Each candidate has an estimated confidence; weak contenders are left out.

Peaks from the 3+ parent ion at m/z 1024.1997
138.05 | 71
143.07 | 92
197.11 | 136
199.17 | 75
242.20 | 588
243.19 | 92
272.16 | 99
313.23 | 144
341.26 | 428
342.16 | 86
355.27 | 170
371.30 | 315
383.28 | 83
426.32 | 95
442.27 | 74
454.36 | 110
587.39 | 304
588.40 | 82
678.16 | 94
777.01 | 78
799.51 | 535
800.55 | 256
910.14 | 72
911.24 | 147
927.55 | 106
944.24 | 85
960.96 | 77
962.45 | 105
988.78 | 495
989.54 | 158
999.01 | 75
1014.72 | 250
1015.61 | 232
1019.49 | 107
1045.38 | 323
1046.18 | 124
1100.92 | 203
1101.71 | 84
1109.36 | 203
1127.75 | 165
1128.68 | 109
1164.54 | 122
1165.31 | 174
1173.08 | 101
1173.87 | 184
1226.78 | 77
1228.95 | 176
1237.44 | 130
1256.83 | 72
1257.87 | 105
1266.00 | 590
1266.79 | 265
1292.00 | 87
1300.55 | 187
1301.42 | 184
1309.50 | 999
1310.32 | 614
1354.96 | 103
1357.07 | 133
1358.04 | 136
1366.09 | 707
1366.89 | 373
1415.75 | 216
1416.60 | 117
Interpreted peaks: y2 = 272.16 | y3 = 371.30 | y5 = 587.39 | y7 = 799.51 | y8 = 927.55 | y9 = 1014.72 | y10 = 1127.75 | y11 = 1226.78 | y12 = 1354.96 | y12(2+) = 678.16 | y18(2+) = 988.78 | y19(2+) = 1045.38 | y20(2+) = 1109.36 | y21(2+) = 1173.08 | y22(2+) = 1237.44 | y23(2+) = 1266.00 | y24(2+) = 1309.50 | y25(2+) = 1366.09 | y25(3+) = 911.24 | y26(3+) = 944.24 | b2 = 143.07 | b3 = 242.20 | b4 = 341.26 | b5 = 454.36 | y14-H2O(2+) = 777.01 | y23-H2O(2+) = 1256.83 | a4 = 313.23 | a5 = 426.32 | y5+i = 588.40 | y7+i = 800.55 | y10+i = 1128.68
Candidate sequences:
1. AAVVLSGQQQLGTC[+57.0215]STDKVLSKPDTDVPR (confidence 99%)
Mods: carbamidomethylation on C14
Formula: C129H220N38O46S
Calculated mass: 3069.5765 Da
Mass error: +0.3 ppm
Intensity explained: 61%
Species: Toxoplasma gondii
Stretches of unproven order: G12-D17, P23-D24, T25-D26, P28-R29

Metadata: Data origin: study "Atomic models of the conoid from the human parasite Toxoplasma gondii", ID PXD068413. Organism: Toxoplasma gondii. Proteolysis was carried out with trypsin. Spectra from Orbitrap Eclipse. MS2 resolution: low (0.5 m/z tolerance).